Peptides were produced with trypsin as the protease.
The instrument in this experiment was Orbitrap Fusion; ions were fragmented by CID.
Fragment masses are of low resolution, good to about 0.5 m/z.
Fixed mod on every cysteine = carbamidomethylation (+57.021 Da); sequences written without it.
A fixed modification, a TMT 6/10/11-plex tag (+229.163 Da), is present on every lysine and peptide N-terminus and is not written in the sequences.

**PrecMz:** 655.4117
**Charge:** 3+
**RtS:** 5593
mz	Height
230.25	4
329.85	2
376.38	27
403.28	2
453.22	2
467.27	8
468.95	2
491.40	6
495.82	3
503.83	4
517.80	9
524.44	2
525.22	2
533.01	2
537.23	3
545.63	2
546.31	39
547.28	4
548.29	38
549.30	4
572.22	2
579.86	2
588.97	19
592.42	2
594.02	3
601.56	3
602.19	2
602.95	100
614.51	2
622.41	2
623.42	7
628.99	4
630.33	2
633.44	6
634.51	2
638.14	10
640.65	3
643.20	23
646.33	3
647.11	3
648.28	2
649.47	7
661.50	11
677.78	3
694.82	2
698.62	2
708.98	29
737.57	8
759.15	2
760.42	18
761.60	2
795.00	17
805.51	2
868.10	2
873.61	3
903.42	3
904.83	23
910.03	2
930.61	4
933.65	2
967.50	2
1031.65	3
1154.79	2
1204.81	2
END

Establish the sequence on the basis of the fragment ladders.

Taking the precursor at m/z 655.4117 with its charge of 3+, we get a neutral mass of 1963.213 Da.

y ladder, read from the C-terminal end, beginning with water plus a proton (19.018):
y1 376.38: +357.36 = K(+229.16)
y2 491.40: +115.02 = D
y3 548.29: +56.89 = G
y4 661.50: +113.21 = L/I
y5 760.42: +98.92 = V
y6 873.61: +113.19 = L/I
y7 930.61: +57.00 = G
y8 1031.65: +101.04 = T
Step from the final y ion to the whole peptide (MH+): 932.57 = residues not identified by this step

The b series goes from the N-terminus, and its starting value is a proton (1.007):
b? 933.65: +932.64 = residues not identified by this step
b? 1204.81: +271.16 = a gap, perhaps D + R

So far the sequence reads (932.64 Da)TGLVLGDK, with masses in place of the unread parts. Each L may be isoleucine.

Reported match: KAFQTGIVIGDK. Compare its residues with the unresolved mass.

- (+229.16)-K(+229.16)AFQ: calculated 932.585, observed 932.64
The whole peptide comes to 1963.207 Da, against 1963.213 measured.

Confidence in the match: firm
Fragment ions:
| m/z | ion |
|---|---|
| 376.38 | y1 |
| 491.40 | y2 |
| 548.29 | y3 |
| 661.50 | y4 |
| 760.42 | y5 |
| 873.61 | y6 |
| 930.61 | y7 |
| 1031.65 | y8 |
| 403.28 | b3++ |
| 933.65 | b4 |
| 467.27 | b4++ |
| 517.80 | b5++ |
| 546.31 | b6++ |
| 1204.81 | b7 |
| 602.95 | b7++ |
| 708.98 | b9++ |
| 737.57 | b10++ |
| 795.00 | b11++ |
| 640.65 | b2-H2O |
| 594.02 | b7-H2O++ |
| 549.30 | y3 iso1 |
| 761.60 | y5 iso1 |